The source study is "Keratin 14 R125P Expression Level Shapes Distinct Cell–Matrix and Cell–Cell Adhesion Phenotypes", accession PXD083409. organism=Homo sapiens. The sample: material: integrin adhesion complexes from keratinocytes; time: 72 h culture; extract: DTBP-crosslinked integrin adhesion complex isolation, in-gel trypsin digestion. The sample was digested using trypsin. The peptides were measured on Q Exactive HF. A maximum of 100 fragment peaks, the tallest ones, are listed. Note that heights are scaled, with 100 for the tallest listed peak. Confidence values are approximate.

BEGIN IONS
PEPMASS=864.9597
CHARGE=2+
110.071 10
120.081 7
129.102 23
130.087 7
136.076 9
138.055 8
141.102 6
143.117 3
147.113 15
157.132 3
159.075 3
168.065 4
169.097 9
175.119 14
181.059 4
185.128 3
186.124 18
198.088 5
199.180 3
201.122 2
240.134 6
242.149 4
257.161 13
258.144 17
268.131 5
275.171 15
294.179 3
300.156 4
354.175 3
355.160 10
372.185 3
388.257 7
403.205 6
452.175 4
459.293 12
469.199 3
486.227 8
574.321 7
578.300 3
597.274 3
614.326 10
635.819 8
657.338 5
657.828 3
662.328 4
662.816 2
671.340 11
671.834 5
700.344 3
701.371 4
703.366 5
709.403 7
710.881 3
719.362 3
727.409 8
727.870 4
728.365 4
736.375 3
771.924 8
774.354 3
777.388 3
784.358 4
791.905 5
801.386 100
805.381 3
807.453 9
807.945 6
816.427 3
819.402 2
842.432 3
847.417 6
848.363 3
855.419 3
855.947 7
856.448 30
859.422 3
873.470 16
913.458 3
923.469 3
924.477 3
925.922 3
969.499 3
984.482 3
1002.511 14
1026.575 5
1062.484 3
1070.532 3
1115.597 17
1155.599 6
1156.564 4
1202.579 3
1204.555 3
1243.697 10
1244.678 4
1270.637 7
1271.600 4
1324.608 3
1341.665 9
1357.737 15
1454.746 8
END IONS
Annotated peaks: 129.102 y1-H2O; 130.087 y1-NH3; 147.113 y1; 157.132 internal AL-CO; 159.075 a2; 185.128 internal AL; 242.149 internal LQ; 257.161 y2-H2O; 258.144 y2-NH3; 275.171 y2; 300.156 internal LEG; 354.175 b3-H2O; 355.160 b3-NH3; 372.185 b3; 388.257 y3; 459.293 y4; 469.199 b4-NH3; 486.227 b4; 574.321 y5; 578.300 b10^2; 614.326 b5; 635.819 b11^2; 662.328 b12-H2O^2; 662.816 b12-NH3^2; 671.340 b12^2; 703.366 y6; 709.403 b6-H2O; 719.362 b13-NH3^2; 727.409 b6; 727.870 b13^2; 771.924 y13^2; 791.905 b14^2; 807.453 y14^2; 855.947 prec-H2O^2; 856.448 b7; 873.470 y8; 913.458 b8; 984.482 y9-H2O; 1002.511 y9; 1026.575 b9; 1115.597 y10; 1155.599 b10; 1243.697 y11; 1270.637 b11; 1341.665 b12; 1357.737 y12; 1454.746 b13
Ranking:
1. DAK[Carbamidomethyl]NKLEGLEDALQK (0.90)
Molecular formula: C73H125N21O27 | Calculated monoisotopic mass: 1727.9054 Da | Error: -0.3 ppm | Matched intensity: 54% | Backbone bonds with an ion: 14 of 14 | Precursor neutral mass: 1727.905 Da